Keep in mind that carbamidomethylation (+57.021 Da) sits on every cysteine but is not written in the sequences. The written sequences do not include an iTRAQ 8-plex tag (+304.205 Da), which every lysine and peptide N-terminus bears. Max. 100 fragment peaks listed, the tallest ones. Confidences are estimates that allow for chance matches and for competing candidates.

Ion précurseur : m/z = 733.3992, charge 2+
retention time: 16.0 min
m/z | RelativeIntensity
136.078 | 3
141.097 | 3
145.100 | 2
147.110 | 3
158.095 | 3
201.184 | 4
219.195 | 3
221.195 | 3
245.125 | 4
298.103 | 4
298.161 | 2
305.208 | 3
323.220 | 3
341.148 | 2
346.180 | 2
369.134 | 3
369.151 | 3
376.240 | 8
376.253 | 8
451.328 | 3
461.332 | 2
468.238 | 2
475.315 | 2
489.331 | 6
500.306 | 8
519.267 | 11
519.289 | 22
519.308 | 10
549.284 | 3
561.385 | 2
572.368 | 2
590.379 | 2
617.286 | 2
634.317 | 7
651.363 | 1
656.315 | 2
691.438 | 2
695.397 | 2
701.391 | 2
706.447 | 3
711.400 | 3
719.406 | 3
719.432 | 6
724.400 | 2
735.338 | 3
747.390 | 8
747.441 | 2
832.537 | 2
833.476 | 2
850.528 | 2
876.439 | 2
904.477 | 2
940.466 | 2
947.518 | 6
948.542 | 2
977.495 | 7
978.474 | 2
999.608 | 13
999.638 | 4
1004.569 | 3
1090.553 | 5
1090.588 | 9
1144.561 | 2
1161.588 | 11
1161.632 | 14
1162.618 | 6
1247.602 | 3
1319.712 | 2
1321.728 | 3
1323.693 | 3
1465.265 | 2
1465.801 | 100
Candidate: AITELN[+0.9840]GVTSR
Probability: 99%
Molecular formula: C55[13C]7H108N17[15N]O22
Monoisotopic mass: 1464.8091 Da
Share of listed intensity explained: 25%
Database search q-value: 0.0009
Measured neutral mass: 1464.784 Da
Order taken from the database: V8-R11
Annotation: y5 = 519.29, y10 = 1090.59, b1 = 376.25, y7 = 747.39, y6 = 634.32, y9 = 977.50, b2 = 489.33, b4 = 719.43, b6 = 947.52, y2-NH3 = 245.13, b7 = 1004.57, y1-NH3 = 158.10, a2 = 461.33, b3 = 590.38, y8 = 876.44, b3-H2O = 572.37, y6-NH3 = 617.29, precursor-H2O++ = 724.40

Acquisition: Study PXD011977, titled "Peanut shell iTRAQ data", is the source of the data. Sample from Arachis hypogaea. Enzymatic digestion was performed using trypsin. Data acquired on TripleTOF 5600.